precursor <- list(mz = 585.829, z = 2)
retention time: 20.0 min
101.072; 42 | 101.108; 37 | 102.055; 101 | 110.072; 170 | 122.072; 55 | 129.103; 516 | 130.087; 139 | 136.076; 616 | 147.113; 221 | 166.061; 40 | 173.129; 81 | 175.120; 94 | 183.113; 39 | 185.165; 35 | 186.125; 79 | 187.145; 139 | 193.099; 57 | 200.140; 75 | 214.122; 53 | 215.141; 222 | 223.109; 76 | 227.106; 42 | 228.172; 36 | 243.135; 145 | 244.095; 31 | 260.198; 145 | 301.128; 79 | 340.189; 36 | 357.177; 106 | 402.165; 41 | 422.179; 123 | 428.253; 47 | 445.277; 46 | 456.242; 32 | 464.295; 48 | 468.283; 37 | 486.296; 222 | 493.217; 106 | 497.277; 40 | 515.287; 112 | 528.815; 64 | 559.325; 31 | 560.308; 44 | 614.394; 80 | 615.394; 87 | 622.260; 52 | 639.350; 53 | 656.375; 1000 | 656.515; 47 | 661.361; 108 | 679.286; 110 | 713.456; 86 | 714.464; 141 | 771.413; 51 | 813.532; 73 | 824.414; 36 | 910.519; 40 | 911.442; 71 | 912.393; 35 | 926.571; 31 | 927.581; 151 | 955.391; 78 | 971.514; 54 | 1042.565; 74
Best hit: KASLDPPSISR
Estimated probability: 99%
PTMs: none
Cleavages seen: 6 of 10
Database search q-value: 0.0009
Organism: Saccharomyces cerevisiae
Order taken from the database: S3-L4, P7-S10
Fragment annotation: 175.120 -> y1; 559.325 -> y5; 656.375 -> y6; 771.413 -> y7; 971.514 -> y9; 1042.565 -> y10; 200.140 -> b2; 515.287 -> b5; 639.350 -> y6-NH3; 183.113 -> b2-NH3; 497.277 -> b5-H2O; 101.108 -> a1
Likely co-fragmented peptide: LENVVKPEIK, 2+, precursor 584.85. Ions: 147.113 -> y1; 243.135 -> b2; 260.198 -> y2; 357.177 -> b3; 486.296 -> y4; 614.394 -> y5; 713.456 -> y6; 926.571 -> y8

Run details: Sampled organism(s): Saccharomyces cerevisiae. Conditions of this sample: material: mitochondria; genotype: fmp40 deletion; method: Orbitrap Exploris 480, DDA positive mode. Protease used: trypsin. Note that fragmentation was by HCD.